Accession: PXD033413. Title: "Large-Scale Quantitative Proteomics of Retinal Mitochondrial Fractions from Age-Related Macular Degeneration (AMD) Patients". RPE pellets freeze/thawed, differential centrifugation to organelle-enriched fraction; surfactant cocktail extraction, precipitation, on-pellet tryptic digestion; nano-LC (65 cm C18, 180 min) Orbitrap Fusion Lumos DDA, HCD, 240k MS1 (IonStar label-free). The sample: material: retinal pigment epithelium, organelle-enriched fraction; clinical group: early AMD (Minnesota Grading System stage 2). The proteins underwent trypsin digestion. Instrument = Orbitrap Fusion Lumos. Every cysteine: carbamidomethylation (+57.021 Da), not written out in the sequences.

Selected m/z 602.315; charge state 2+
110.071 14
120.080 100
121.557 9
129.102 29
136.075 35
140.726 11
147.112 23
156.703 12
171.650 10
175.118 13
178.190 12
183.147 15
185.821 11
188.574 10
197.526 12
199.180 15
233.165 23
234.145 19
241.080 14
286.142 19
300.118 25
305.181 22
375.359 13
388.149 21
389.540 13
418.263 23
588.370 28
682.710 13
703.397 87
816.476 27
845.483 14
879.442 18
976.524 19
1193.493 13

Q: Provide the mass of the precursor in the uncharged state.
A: 1202.615 Da; that is (m/z − 1.00728) times 2.

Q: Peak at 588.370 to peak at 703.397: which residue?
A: They sit 115.027 apart, and that matches aspartate (D) (residue mass 115.027).

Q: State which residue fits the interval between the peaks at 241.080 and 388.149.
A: Here the gap is 147.069, a match for phenylalanine (F) with its residue mass of 147.068.

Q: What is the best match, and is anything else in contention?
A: (pyro)-QEFIDGILASK
Confidence: 0.99

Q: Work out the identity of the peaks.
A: 147.11 [y1], 234.15 [y2], 305.18 [y3], 418.26 [y4], 588.37 [y6], 703.40 [y7], 816.48 [y8], 241.08 [b2], 388.15 [b3], 129.10 [y1-H2O], 120.08 [immonium F]